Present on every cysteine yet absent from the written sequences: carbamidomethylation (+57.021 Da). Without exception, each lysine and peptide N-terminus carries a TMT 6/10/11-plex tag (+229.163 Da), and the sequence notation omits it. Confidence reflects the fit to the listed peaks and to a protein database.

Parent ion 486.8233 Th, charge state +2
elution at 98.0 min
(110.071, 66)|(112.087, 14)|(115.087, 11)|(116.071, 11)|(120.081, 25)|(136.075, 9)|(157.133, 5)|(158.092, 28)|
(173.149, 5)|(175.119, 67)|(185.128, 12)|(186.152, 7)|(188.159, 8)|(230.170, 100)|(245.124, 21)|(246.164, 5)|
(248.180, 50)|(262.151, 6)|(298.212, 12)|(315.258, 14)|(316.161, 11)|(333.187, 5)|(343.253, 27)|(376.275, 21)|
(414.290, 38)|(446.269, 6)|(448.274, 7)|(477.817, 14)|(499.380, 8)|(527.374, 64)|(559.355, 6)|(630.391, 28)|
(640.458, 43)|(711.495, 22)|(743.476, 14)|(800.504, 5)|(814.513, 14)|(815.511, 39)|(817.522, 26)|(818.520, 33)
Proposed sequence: LALLASR
Confidence in the match: 99%
Precursor error: -1.0 ppm | Explained intensity: 61% | Cleavages seen: 6 of 6 | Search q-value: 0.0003 | Source protein: Sphingosine-1-phosphate phosphatase 1 (Sgpp1, Q9JI99) | Residues: 7-13 | Organism: Mus musculus
Marked peaks:
(110.071, 66) <?>|(112.087, 14) <imm R-17>|(115.087, 11) <?>|(116.071, 11) <?>|(120.081, 25) <?>|(136.075, 9) <?>|(157.133, 5) <internal-AL-28>|(158.092, 28) <y1-17>|
(173.149, 5) <?>|(175.119, 67) <y1>|(185.128, 12) <internal-AL>|(186.152, 7) <?>|(188.159, 8) <?>|(230.170, 100) <whole tag>|(245.124, 21) <y2-17>|(246.164, 5) <?>|
(248.180, 50) <?>|(262.151, 6) <y2>|(298.212, 12) <internal-ALL>|(315.258, 14) <a1>|(316.161, 11) <y3-17>|(333.187, 5) <y3>|(343.253, 27) <b1>|(376.275, 21) <?>|
(414.290, 38) <b2>|(446.269, 6) <y4>|(448.274, 7) <?>|(477.817, 14) <precursor-18^2>|(499.380, 8) <a3>|(527.374, 64) <b3>|(559.355, 6) <y5>|(630.391, 28) <y6>|
(640.458, 43) <b4>|(711.495, 22) <b5>|(743.476, 14) <?>|(800.504, 5) <?>|(814.513, 14) <?>|(815.511, 39) <?>|(817.522, 26) <?>|(818.520, 33) <?>

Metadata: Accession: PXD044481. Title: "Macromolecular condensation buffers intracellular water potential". The sample analysed here came from Mus musculus. Sample conditions: material: primary lung fibroblasts; tmt channels: control, hypoosmotic, hyperosmotic, low temperature, high temperature (duplicates) mixed in one run. Proteolysis: trypsin. The instrument in this experiment was Q Exactive; ions were fragmented by HCD.